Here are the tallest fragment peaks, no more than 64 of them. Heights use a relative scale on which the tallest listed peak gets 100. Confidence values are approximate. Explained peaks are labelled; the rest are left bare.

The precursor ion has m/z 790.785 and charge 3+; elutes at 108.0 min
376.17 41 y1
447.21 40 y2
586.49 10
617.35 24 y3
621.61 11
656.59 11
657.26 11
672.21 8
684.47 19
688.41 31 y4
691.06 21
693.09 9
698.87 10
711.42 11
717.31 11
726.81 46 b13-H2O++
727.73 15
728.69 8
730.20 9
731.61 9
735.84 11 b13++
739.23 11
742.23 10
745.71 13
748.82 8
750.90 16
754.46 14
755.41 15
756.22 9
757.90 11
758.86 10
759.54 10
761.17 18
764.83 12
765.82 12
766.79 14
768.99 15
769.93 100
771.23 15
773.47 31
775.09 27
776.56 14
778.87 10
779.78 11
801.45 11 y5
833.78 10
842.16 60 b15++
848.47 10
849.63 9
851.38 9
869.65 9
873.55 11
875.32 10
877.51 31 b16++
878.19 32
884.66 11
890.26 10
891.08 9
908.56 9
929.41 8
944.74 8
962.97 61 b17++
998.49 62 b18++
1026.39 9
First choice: [TMT6plex]-AEQINQAAGEASAVLAK[Acetyl]AK[TMT6plex] [very likely]
Calculated mass: 2369.3320 Da; Share of listed intensity explained: 36%; Bonds covered: 6 of 18

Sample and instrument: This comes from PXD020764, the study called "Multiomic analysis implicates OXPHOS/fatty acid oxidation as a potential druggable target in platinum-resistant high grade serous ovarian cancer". Biological source: Homo sapiens. Paired high grade serous ovarian cancer cell lines taken from three patients before and after acquiring platinum resistance were treated with carboplatin (8 and 24 hours) or vehicle, in biological triplicate, and profiled by multiomics to find pathways linked to resistance. These runs are the acetylome of the cell lines, multiplexed as six TMT-10plex groups, each with a pooled bridge channel. Cell lysates digested, acetyl-lysine peptides enriched with an antibody, TMT-10plex labelled with a pooled bridge channel, analysed by LC-MS/MS on an Orbitrap Fusion. The proteins underwent trypsin digestion. For these measurements the instrument was Orbitrap Fusion and fragmentation was done by CID. MS2 resolution: low (0.5 m/z tolerance).